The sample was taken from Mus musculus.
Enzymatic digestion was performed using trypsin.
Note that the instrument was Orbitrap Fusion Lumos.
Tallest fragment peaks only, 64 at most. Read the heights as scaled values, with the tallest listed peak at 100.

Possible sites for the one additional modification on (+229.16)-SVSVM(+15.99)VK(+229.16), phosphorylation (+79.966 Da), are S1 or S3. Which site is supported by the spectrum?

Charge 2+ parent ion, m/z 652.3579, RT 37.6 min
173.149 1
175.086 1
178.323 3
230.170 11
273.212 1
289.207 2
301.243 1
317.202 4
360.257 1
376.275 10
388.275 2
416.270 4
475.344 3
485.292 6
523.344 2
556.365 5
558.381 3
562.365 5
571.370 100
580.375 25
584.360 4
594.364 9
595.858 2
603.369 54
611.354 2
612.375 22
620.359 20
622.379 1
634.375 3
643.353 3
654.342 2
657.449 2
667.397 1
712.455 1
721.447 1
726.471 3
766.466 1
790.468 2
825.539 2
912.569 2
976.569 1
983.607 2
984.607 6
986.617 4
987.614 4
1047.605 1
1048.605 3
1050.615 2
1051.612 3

Ion evidence (b1 at 317.202 and b2 at 416.270) fits S3, not S1. The modification lies on S3, hence (+229.16)-SVS(+79.97)VM(+15.99)VK(+229.16).

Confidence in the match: high
Ion assignments: 376.275 y1, 475.344 y2, 622.379 y3, 721.447 y4, 317.202 b1, 416.270 b2, 558.381 y3-CH4SO, 657.449 y4-CH4SO, 790.468 y5-H3PO4, 485.292 b3-H3PO4, 584.360 b4-H3PO4, 289.207 a1, 388.275 a2, 603.369 precursor-H3PO4^2, 620.359 precursor-CH4SO^2, 643.353 precursor-H2O^2, 230.170 intact tag